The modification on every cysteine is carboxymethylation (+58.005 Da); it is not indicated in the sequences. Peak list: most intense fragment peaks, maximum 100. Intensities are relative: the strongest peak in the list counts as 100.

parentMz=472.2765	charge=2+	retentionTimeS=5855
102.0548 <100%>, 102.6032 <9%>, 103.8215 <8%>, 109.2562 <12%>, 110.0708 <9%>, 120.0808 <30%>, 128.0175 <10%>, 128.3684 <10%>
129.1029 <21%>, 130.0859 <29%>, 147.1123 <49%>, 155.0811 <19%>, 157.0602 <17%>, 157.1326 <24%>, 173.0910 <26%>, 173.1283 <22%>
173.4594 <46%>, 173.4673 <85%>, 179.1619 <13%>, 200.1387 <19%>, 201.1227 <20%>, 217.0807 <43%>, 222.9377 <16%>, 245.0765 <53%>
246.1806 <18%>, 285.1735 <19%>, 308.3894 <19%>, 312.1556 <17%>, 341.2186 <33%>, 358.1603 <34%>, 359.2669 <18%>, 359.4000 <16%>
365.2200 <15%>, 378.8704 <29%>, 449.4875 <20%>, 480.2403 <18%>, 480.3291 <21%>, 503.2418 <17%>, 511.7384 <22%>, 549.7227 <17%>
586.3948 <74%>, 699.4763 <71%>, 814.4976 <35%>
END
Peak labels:
m/z 586.3948: y4
m/z 699.4763: y5
m/z 814.4976: y6
m/z 245.0765: b2
m/z 358.1603: b3
m/z 102.0548: a1
m/z 217.0807: a2
Sequence: EN[Deamidated]IRVRR, probability 65%; alternatively anything else, probability 35%
Precursor neutral mass: 942.538 Da

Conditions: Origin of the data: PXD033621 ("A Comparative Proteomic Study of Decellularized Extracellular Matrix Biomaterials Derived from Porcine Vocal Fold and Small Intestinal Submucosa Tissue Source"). Sample source (organism): Sus scrofa. Conditions of this sample: material: vocal fold; treatment: native (not decellularized). Proteolytic enzyme: trypsin. Measurements were performed with Orbitrap Fusion as the instrument.